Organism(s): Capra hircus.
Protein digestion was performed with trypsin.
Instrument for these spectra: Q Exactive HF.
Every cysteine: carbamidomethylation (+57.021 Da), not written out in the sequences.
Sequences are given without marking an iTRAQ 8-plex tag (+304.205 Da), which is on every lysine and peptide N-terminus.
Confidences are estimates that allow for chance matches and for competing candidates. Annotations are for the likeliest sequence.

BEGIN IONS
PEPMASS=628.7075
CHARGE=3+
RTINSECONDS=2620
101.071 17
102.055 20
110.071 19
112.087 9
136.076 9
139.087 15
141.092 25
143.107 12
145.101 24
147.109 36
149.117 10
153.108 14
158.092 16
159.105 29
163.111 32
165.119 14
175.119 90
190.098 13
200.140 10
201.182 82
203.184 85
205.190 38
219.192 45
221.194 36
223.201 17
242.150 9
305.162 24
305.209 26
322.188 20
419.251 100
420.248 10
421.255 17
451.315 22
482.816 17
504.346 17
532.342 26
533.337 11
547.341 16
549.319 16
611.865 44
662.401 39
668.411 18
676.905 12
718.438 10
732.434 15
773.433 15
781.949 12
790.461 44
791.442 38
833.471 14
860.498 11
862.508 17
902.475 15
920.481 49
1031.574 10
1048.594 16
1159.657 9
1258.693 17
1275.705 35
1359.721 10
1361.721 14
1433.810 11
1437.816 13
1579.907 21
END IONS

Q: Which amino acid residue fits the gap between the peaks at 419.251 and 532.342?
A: The residue matching the gap of 113.091 is leucine or isoleucine (L/I), residue mass 113.084.

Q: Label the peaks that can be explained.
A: {"175.119": "y1 +R", "322.188": "y2 +F", "421.255": "y3 +V", "549.319": "y4 +Q", "662.401": "y5 +L", "791.442": "y6 +E", "920.481": "y7 +E", "676.905": "y8²⁺ +K", "419.251": "b1 +N", "532.342": "b2 +L", "482.816": "b3²⁺ +K", "547.341": "b4²⁺ +E", "611.865": "b5²⁺ +E", "668.411": "b6²⁺ +L", "732.434": "b7²⁺ +Q", "158.092": "y1-NH3", "305.162": "y2-NH3", "773.433": "y6-H2O", "902.475": "y7-H2O", "504.346": "a2", "101.071": "immonium Q", "102.055": "immonium E", "112.087": "immonium R-NH3"}

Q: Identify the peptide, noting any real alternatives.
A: {"NLKEELQVFR": "confident"}

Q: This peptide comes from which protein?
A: pre-mRNA 3' end processing protein WDR33 (WDR33, A0A452F8G8), residues 319 to 328; the same sequence is also encoded elsewhere (other genes: 2).

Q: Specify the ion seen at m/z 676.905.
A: Peak m/z 676.905 -> y8²⁺: the last 8 residues (KEELQVFR), charge 2+.